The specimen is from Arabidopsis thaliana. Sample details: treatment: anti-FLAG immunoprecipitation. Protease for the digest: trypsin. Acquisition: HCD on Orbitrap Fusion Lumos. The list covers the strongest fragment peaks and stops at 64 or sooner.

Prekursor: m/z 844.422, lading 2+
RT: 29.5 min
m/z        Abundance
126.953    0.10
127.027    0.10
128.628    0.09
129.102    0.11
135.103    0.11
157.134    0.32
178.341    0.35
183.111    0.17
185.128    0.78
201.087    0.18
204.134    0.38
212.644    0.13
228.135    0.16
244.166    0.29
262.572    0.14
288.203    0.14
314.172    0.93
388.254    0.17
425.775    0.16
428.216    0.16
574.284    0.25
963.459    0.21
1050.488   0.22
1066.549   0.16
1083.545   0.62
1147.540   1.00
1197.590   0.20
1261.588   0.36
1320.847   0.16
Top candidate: LAELNPSENNAM[Oxidation]ALGK
P(correct): 99%
Explained intensity: 71%
Cleavages seen: 8 of 15
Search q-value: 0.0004
Order taken from the database: L1-A2, E8-M12, A13-L14, G15-K16
Peak labels:
mz,ion
129.10,y1-H2O+
157.13,a2+
185.13,b2+
201.09,int(AE)
204.13,y2+
228.14,int(LN)
314.17,b3+
388.25,y4+
428.22,int(AELN)
963.46,y9+
1050.49,y10+
1083.55,y11-CH4SO+
1147.54,y11+
1197.59,y12-CH4SO+
1261.59,y12+